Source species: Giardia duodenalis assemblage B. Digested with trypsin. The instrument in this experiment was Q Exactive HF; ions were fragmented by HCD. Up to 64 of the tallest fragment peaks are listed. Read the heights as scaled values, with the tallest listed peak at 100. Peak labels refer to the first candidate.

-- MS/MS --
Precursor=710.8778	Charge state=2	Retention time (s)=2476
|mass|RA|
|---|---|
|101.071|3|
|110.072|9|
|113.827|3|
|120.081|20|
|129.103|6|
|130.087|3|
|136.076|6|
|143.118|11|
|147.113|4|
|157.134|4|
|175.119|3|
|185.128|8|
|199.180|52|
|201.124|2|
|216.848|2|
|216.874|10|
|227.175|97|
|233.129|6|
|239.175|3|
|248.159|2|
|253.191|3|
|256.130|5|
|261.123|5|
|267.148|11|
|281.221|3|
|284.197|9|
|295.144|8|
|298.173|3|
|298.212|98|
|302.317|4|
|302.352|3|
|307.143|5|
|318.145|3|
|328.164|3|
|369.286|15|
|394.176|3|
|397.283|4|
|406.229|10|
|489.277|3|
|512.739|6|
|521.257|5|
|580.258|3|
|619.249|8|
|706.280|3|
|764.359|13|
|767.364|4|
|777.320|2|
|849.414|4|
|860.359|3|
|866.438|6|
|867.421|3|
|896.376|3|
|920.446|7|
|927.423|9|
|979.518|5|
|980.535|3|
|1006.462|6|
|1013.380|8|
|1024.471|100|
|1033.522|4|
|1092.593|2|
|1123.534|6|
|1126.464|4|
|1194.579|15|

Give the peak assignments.
1024.471 is y9; 298.212 is b3; 227.175 is b2; 199.180 is a2; 369.286 is a4; 1194.579 is y11; 764.359 is y7; 406.229 is y4; 284.197 is internal-LAV; 927.423 is y8; 619.249 is internal-PYGWD; 185.128 is internal-LA; 136.076 is Imm-Y; 1123.534 is y10; 1006.462 is y9-H2O; 233.129 is internal-PY-CO; 129.103 is y1-H2O; 512.739 is y9^2+; 521.257 is y5; 261.123 is internal-PY; 147.113 is y1; 397.283 is b4; 157.134 is internal-LA-CO; 318.145 is internal-PYG; 130.087 is y1-NH3; 706.280 is internal-PYGWDS; 248.159 is y2

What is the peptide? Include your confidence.
ILAVPYGWDSATK, probability 85% / LLAVPYGWDSATK, probability 15%